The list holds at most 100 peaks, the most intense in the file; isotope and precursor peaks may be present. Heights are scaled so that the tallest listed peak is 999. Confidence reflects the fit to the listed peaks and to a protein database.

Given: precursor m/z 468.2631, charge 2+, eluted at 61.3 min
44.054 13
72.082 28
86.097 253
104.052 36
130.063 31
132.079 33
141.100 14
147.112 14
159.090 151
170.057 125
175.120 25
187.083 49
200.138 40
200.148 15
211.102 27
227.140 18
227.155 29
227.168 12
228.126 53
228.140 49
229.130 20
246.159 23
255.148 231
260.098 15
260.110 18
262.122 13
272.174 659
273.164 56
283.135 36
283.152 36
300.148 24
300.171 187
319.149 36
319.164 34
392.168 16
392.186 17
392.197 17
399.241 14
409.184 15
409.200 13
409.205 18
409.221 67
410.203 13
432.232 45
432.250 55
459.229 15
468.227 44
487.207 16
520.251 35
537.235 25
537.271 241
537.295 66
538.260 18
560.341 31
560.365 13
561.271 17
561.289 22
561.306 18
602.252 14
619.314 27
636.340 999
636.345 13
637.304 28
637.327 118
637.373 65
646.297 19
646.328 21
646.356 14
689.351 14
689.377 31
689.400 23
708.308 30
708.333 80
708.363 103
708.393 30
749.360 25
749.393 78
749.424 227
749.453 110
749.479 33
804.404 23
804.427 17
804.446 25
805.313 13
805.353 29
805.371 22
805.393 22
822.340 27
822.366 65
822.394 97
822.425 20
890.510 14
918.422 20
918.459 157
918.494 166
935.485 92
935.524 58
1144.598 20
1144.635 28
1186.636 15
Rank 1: WIVQYAR
Match confidence: 0.99
Other candidates: none close
Modifications: none; Formula: C45H66N12O10; Matched intensity: 32%; Backbone bonds with an ion: 6 of 6; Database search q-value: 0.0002; From protein: Small ribosomal subunit protein uS7 (rpsG, A5VLK9); Location: 103-109; Species: Limosilactobacillus reuteri; Residues the ladder does not order: none
Fragment matches: a2 at 272.174, imm L/I at 86.097, y4 at 537.271, y6 at 749.424, b2 at 300.171, imm W at 159.090, y3 at 409.221, p at 935.524, y4-NH3 at 520.251, imm V at 72.082, y5-NH3 at 619.314, y1 at 175.120, y2 at 246.159, y3-NH3 at 392.197, b3 at 399.241, y5 at 636.345
Further peaks fit a co-eluting peptide: INFEIGDK, 2+, precursor 468.25. Ions: y1 at 147.112, y3 at 319.164, y4 at 432.250, y5 at 561.289, y6 at 708.363, y7 at 822.394

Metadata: The study characterizes membrane vesicles shed by Lactobacillus species and compares the protein content of purified vesicles with that of the producing cell pellets. Vesicles and pellets were harvested at 60 h from anaerobic MRS cultures in biological triplicate and analysed by shotgun proteomics. The sample: organism: Lactobacillus reuteri; strain: ATCC 23272; material: cell pellet; time: 60 h growth; medium: MRS broth, anaerobic. Digestion protease: trypsin. The spectra were recorded on TripleTOF 5600.